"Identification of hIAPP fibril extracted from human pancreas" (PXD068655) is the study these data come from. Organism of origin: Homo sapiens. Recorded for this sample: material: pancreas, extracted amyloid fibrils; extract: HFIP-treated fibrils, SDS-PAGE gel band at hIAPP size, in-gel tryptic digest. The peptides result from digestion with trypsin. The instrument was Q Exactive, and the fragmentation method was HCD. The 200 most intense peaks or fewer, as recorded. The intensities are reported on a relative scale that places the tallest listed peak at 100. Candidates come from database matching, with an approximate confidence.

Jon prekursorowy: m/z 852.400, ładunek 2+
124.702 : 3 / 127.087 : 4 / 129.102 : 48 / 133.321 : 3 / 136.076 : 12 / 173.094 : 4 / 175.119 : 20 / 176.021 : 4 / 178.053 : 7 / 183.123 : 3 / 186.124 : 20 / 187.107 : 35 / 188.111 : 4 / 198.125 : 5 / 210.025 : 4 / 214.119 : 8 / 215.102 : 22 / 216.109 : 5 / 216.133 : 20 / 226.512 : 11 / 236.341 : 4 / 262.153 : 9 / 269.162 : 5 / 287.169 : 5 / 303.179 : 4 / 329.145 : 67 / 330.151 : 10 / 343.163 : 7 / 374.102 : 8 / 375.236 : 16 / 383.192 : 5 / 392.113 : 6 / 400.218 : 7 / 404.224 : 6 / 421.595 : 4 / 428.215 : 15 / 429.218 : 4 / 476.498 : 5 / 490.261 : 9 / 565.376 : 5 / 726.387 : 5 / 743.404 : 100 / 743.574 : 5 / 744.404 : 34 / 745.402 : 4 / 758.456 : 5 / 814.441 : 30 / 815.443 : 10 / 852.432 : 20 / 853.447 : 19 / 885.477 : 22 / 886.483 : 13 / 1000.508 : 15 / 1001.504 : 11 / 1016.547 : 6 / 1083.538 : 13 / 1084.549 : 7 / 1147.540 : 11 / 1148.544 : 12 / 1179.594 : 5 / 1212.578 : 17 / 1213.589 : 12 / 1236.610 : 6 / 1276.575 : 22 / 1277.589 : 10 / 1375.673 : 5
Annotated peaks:
175.12: y1
186.12: int VN-28
187.11: a2
188.11: a2 isotope
214.12: int VN
215.10: b2
262.15: y2
329.15: b3
330.15: b3 isotope
343.16: int NVE
374.10: int EM[Oxidation]D-18
375.24: y3
392.11: int EM[Oxidation]D
400.22: a4
428.22: b4
429.22: b4 isotope
490.26: y4
743.40: y7
744.40: y7 isotope
745.40: y7 2nd isotope
814.44: y8
815.44: y8 isotope
885.48: y9
886.48: y9 isotope
1000.51: y10
1001.50: y10 isotope
1083.54: y11-64
1084.55: y11-64 isotope
1147.54: y11
1148.54: y11 isotope
1212.58: y12-64
1213.59: y12-64 isotope
1276.58: y12
1277.59: y12 isotope
Possible identities:
1. DVNVEM[Oxidation]DAAPGVDLSR, probability 99%
Modified residues: oxidation on M6; Monoisotopic mass: 1702.7832 Da; Backbone bonds with an ion: 12 of 15; Observed mass: 1702.785 Da; Peptide ends: one end was not made by the enzyme; Order taken from the database: D1-V2, P10-V12